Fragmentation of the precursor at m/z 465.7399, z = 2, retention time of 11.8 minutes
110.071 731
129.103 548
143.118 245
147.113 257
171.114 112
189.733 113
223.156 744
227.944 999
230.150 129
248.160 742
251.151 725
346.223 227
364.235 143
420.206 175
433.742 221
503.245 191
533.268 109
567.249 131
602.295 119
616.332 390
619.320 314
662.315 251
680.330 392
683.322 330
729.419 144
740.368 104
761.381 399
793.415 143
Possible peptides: {"HLIM[Oxidation]GDTK": "99%"}
Modifications: oxidation on M4
Chemical formula: C39H67N11O13S
Theoretical neutral mass: 929.4641 Da
Error: +1.3 ppm
Share of listed intensity explained: 76%
Residues the ladder does not order: G5-D6
Matched peaks:
147.113	y1
248.160	y2
420.206	y4
567.249	y5
680.330	y6
793.415	y7
251.151	b2
364.235	b3
683.322	b6
129.103	y1-H2O
230.150	y2-H2O
503.245	y5-CH4SO
616.332	y6-CH4SO
662.315	y6-H2O
729.419	y7-CH4SO
346.223	b3-H2O
619.320	b6-CH4SO
223.156	a2
433.742	precursor-CH4SO²⁺
110.071	imm(H)

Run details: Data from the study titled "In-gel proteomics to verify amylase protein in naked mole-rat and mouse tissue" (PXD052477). The study's record names Mus musculus and Heterocephalus glaber. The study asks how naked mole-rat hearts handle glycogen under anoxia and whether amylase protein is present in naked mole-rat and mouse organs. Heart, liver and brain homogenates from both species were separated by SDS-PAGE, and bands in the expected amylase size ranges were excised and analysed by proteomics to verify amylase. Sample details: extract: in-gel tryptic digest. Proteins were digested with trypsin. Mass spectrometer Orbitrap Exploris 480, fragmentation HCD.